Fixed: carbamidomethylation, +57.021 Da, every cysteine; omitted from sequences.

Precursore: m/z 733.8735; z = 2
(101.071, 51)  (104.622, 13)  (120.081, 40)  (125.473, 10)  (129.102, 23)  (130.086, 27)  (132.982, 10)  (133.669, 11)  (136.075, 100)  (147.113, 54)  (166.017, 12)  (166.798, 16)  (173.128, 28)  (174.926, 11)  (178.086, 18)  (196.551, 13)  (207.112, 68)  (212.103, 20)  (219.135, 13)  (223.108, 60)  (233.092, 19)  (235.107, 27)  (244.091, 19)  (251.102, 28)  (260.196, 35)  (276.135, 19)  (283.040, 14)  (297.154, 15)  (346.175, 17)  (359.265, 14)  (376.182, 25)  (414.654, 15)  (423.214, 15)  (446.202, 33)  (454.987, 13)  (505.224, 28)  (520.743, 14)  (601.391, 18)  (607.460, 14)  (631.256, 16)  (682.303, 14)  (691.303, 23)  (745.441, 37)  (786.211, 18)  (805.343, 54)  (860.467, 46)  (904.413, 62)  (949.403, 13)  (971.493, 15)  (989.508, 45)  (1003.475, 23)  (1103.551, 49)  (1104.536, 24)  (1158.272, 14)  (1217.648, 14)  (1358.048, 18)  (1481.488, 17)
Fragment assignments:
ion	m/z
imm. Y	136.08
a2	223.11
y1	147.11
y10	1103.55
y8	860.47
y9	989.51
y7	745.44
y2	260.20
b2	251.10
y1-NH3	130.09
y1-H2O	129.10
b2-H2O	233.09
y5	601.39
b3-H2O	346.18
y9-H2O	971.49
y3	359.27
Sequences that fit: {"YSLNEDGSELVIK": "99%"}
PTMs: none | Chemical formula: C64H103N15O24 | Mass error: +1.6 ppm | Share of listed intensity explained: 40% | Backbone bonds with an ion: 9 of 12 | Source protein: Neural cell adhesion molecule 1a (NCAM1, A0A671VUH6) | Protein positions: 281-293
Apparently also in the isolation window: SFQTVVNWENDK (2+), giving b2 235.11, y3 376.18, y4 505.22, y5 691.30, y6 805.34, y7 904.41, y8 1003.48

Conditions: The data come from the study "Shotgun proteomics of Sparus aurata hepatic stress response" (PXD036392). Sample from Sparus aurata. Conditions of this sample: material: liver; trial: overcrowding; time: 54 days. Proteins were proteolysed with trypsin. Spectra from Q Exactive.